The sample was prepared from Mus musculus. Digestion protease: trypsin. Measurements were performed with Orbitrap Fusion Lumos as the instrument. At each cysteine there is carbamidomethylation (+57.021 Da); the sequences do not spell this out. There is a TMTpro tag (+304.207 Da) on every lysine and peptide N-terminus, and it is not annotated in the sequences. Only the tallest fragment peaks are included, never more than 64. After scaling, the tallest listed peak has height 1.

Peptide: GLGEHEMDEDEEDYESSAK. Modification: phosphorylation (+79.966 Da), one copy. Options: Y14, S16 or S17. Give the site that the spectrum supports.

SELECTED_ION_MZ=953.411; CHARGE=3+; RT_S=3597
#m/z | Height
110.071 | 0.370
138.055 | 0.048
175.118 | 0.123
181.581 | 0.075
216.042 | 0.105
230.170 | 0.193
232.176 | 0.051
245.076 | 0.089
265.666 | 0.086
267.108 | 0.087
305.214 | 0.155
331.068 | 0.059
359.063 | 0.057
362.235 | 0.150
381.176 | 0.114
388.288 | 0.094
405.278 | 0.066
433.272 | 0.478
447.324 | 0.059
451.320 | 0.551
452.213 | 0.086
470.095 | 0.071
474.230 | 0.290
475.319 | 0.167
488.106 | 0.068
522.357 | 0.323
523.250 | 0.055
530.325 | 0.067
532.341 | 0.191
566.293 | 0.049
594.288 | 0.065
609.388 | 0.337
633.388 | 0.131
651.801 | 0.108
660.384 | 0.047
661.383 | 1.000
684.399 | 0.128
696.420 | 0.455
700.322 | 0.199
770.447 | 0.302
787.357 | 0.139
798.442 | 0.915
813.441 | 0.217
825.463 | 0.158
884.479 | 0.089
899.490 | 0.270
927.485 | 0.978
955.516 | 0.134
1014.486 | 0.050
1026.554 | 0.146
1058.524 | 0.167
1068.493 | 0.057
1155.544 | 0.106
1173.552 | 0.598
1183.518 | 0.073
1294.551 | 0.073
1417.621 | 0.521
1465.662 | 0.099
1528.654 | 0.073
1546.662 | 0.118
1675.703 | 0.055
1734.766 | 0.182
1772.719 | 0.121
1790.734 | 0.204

Modified at Y14: GLGEHEMDEDEEDY(+79.97)ESSAK. The observation of y(4) at 696.420 and y(5) at 825.463 is consistent with Y14 and inconsistent with S16. Compatible with y(3) at 609.388, y(4) at 696.420 and y(5) at 825.463: Y14. Not compatible: S17.

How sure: secure
Identified fragments: y(1) +K = 451.320, y(2) +A = 522.357, y(3) +S = 609.388, y(4) +S = 696.420, y(5) +E = 825.463, y(6) +Y(+79.97) = 1068.493, y(7) +D = 1183.518, b(1) +G = 362.235, b(2) +L = 475.319, b(3) +G = 532.341, b(4) +E = 661.383, b(5) +H = 798.442, b(6) +E = 927.485, b(7) +M = 1058.524, b(8) +D = 1173.552, b(9)²⁺ +E = 651.801, b(10) +D = 1417.621, b(11) +E = 1546.662, b(12) +E = 1675.703, b(13) +D = 1790.734, y(8)-H2O = 1294.551, b(8)-H2O = 1155.544, b(11)-H2O = 1528.654, b(13)-H2O = 1772.719, a(2) = 447.324, a(4) = 633.388, a(5) = 770.447, a(6) = 899.490, internal DE = 245.076, internal EH = 267.108, internal DY(+79.97)-CO = 331.068, internal DY(+79.97) = 359.063, internal EDY(+79.97)-H2O = 470.095, internal EDY(+79.97) = 488.106, imm(H) = 110.071, imm(Y(ph)) = 216.042, whole tag = 305.214